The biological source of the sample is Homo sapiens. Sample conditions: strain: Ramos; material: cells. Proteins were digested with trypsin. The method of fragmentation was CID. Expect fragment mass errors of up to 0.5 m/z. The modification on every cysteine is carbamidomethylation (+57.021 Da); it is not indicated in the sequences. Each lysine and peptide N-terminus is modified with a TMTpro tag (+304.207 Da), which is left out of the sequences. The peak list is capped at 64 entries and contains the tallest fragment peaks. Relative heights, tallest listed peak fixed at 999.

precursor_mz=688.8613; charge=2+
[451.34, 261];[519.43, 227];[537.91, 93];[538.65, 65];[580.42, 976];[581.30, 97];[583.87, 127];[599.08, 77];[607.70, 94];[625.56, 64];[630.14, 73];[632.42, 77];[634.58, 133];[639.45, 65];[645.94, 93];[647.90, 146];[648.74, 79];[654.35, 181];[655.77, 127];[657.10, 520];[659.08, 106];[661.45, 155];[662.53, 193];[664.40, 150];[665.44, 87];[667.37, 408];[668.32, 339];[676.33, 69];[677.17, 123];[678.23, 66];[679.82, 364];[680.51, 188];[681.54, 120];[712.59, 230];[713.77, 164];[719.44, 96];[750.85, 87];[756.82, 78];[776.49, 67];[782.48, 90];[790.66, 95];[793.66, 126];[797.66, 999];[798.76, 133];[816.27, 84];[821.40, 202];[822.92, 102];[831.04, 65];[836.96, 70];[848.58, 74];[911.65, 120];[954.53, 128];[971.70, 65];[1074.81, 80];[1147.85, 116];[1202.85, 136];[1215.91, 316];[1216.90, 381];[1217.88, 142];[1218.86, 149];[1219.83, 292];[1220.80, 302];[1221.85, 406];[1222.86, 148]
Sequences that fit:
1. TLYDNYQR 95%
Calculated mass: 1375.7057 Da
Mass error: +1.7 ppm
Matched intensity: 30%
Bond coverage: 6 of 7
Protein match: Amyloid beta A4 precursor protein-binding family B member 1-interacting protein (APBB1IP, Q7Z5R6)
Position in protein: 422-429
Neutral mass: 1375.708 Da
Peaks accounted for: 797.66 [b4]; 580.42 [y4]; 679.82 [parent-H2O++]; 519.43 [b2]; 664.40 [b3-H2O]; 1202.85 [b7]; 798.76 [b4 isotope]; 954.53 [y7-NH3]; 911.65 [b5]; 581.30 [y4 isotope]; 1074.81 [b6]; 971.70 [y7]